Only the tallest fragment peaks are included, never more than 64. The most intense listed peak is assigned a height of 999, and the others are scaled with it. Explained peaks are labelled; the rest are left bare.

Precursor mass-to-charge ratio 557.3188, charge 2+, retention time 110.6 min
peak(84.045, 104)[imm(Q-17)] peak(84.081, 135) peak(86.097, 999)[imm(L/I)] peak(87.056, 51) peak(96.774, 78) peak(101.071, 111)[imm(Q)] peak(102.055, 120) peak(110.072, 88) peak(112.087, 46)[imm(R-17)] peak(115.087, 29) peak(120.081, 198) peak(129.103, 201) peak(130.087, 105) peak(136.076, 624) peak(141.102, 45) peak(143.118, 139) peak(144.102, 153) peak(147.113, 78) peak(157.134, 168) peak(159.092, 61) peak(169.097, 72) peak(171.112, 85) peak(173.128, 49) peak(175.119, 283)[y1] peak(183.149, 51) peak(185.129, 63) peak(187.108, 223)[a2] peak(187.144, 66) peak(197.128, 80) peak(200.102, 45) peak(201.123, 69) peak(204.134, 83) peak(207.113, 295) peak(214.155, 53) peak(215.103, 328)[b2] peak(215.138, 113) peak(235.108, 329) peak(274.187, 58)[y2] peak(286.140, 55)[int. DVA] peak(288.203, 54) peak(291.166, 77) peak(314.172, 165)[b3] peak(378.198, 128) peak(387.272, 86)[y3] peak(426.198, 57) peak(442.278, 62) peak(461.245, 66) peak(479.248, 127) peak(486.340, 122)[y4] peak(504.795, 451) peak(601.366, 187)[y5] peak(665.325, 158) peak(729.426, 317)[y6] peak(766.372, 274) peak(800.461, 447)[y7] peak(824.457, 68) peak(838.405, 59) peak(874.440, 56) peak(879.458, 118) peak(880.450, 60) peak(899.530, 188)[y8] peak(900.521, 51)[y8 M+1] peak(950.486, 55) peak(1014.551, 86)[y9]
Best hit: VDVAQDVIVR (prob. 0.99)
Mods: none
Molecular formula: C48H84N14O16
Calculated mass: 1112.6190 Da
Mass error: +3.7 ppm
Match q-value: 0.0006
Measured neutral mass: 1112.623 Da
Cleavage: one end was not made by the enzyme
Order not fixed by the main ion series: none

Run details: The sample: organism: Synechococcus; treatment: cyanophage infection. Proteins were digested with trypsin. MS instrument: Q Exactive | fragmentation: HCD.